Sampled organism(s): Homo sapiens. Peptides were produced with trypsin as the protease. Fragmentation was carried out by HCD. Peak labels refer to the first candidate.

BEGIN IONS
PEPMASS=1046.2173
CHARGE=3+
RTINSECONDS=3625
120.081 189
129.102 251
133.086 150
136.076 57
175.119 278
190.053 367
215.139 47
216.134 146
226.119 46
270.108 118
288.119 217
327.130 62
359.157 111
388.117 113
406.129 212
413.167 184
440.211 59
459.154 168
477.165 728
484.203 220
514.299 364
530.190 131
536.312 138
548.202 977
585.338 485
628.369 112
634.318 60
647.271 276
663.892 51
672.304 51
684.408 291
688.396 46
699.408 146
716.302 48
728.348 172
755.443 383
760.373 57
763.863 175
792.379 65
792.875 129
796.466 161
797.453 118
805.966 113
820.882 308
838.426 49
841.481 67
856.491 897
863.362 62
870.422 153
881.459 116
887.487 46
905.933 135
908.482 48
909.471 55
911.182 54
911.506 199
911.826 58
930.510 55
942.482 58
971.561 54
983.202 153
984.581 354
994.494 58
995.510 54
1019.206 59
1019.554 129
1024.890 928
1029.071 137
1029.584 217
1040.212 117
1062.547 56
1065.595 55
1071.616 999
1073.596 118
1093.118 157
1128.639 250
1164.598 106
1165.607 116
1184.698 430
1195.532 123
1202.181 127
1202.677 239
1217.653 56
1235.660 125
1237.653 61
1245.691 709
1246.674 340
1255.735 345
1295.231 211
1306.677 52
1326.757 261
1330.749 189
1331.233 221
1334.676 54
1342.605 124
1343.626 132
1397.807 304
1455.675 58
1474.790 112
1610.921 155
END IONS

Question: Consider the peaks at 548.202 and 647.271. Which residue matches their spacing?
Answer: The gap equals 99.069 and corresponds to valine (V), which has a residue mass of 99.068.

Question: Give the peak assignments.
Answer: y1 +R = 175.119, y4 +PIE = 514.299, y5 +A = 585.338, y6 +V = 684.408, y7 +A = 755.443, y8 +T = 856.491, y9 +K = 984.581, y10 +S = 1071.616, y10++ = 536.312, y11 +I = 1184.698, y12 +A = 1255.735, y12++ = 628.369, y13++ +A = 663.892, y14 +A = 1397.807, y14++ = 699.408, y17 +GGV = 1610.921, y17++ = 805.966, y18++ +A = 841.481, y20++ +FL = 971.561, y21++ +D = 1029.071, y22++ +K = 1093.118, y23++ +A = 1128.639, y24++ +F = 1202.181, y25++ +S = 1245.691, y26++ +V = 1295.231, y27++ +A = 1330.749, y28+++ +A = 911.182, y30+++ +TD = 983.202, b1 +[+42.0106]-M[+15.9949] = 190.053, b3 +TD = 406.129, b4 +A = 477.165, b5 +A = 548.202, b6 +V = 647.271, b11 = 1195.532, b12 +F = 1342.605, b13 +L = 1455.675, b13++ = 728.348, b14++ +A = 763.863, b15++ +G = 792.379, b16++ +G = 820.882, b17++ +V = 870.422, b18++ +A = 905.933, y17-NH3++ = 797.453, b3-H2O = 388.117, b4-CH4SO = 413.167, b4-H2O = 459.154, b5-CH4SO = 484.203, b5-H2O = 530.190, b7-H2O = 716.302, b8-H2O = 863.362, precursor-CH4SO+++ = 1024.890, precursor-H2O+++ = 1040.212, internal-SK = 216.134, internal-TDA-H2O = 270.108, internal-TDA = 288.119, internal-TDAA = 359.157, imm. F = 120.081, y24++ iso1 = 1202.677

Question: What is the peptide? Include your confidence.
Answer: [+42.0106]-M[+15.9949]TDAAVSFAKDFLAGGVAAAISKTAVAPIER [0.99]